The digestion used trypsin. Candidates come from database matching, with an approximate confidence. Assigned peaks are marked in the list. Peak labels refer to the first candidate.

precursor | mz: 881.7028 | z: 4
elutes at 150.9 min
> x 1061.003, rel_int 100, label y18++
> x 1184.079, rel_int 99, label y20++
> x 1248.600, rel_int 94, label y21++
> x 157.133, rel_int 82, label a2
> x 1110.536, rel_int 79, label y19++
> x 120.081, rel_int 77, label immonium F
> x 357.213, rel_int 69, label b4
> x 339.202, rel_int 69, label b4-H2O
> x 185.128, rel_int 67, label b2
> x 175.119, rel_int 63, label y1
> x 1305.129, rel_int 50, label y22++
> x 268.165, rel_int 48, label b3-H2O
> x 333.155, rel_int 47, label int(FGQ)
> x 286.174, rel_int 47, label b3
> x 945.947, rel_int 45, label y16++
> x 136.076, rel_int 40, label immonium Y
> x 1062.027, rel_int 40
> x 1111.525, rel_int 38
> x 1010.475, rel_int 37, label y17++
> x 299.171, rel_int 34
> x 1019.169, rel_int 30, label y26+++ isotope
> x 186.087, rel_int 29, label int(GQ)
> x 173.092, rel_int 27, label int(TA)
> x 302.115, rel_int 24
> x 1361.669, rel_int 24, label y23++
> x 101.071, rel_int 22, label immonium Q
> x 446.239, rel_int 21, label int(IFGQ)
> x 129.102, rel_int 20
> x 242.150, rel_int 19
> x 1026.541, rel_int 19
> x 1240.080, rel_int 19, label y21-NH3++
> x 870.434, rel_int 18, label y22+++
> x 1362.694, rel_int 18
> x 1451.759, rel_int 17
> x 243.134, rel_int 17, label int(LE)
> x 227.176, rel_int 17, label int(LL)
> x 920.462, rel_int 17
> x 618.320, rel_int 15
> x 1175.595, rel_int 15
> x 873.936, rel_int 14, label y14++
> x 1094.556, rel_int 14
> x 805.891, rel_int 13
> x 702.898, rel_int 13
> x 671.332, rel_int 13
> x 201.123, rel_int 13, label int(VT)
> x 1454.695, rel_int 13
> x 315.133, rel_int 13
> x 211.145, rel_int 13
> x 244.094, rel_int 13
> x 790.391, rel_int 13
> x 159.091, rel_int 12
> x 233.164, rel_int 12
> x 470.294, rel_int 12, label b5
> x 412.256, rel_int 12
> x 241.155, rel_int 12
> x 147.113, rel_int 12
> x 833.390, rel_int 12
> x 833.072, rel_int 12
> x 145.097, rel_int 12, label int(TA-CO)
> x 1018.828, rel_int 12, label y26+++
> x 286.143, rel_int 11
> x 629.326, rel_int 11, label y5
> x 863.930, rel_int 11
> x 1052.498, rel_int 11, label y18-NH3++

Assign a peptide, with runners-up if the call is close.
AITAIFGQLLEFVTEGSHFVEATYRNPELDR
Est. probability: 0.99
Further peaks fit a co-eluting peptide: ALGGIGPVDLLVNNAALVIM[Oxidation]QPFLEVTKEAFDR (4+), giving b3 242.150, b4 299.171, b5 412.256, y12 1451.759